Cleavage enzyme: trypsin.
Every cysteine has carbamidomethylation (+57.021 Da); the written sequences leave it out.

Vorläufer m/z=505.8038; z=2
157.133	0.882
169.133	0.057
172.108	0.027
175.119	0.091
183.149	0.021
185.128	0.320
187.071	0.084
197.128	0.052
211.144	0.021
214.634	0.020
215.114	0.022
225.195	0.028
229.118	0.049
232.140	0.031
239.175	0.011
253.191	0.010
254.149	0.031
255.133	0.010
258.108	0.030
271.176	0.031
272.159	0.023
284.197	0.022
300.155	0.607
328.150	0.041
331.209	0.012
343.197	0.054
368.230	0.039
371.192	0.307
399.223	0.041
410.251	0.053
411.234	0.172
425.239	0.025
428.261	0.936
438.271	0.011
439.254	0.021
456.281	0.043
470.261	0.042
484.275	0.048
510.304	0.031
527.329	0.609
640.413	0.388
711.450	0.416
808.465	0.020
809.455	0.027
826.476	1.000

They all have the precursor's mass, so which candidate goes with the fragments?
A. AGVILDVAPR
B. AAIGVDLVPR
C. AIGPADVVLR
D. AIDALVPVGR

Answer: D
Count of matched b and y ions: 1 for A, 1 for B, 3 for C and 12 for D.

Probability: 99%
Assignments:
| m/z | ion |
|---|---|
| 826.476 | y8 |
| 428.261 | y4 |
| 157.133 | a2 |
| 527.329 | y5 |
| 300.155 | b3 |
| 711.450 | y7 |
| 640.413 | y6 |
| 185.128 | b2 |
| 371.192 | b4 |
| 411.234 | y4-NH3 |
| 175.119 | y1 |
| 187.071 | DA internal |
| 169.133 | VP-CO internal |
| 343.197 | a4 |
| 410.251 | y4-H2O |
| 197.128 | VP internal |
| 229.118 | ID internal |
| 484.275 | b5 |
| 456.281 | a5 |
| 399.223 | DALV internal |
| 232.140 | y2 |
| 510.304 | y5-NH3 |
| 254.149 | PVG internal |
| 809.455 | y8-NH3 |
| 272.159 | a3 |
| 284.197 | ALV internal |
| 215.114 | y2-NH3 |
| 808.465 | y8-H2O |
| 331.209 | y3 |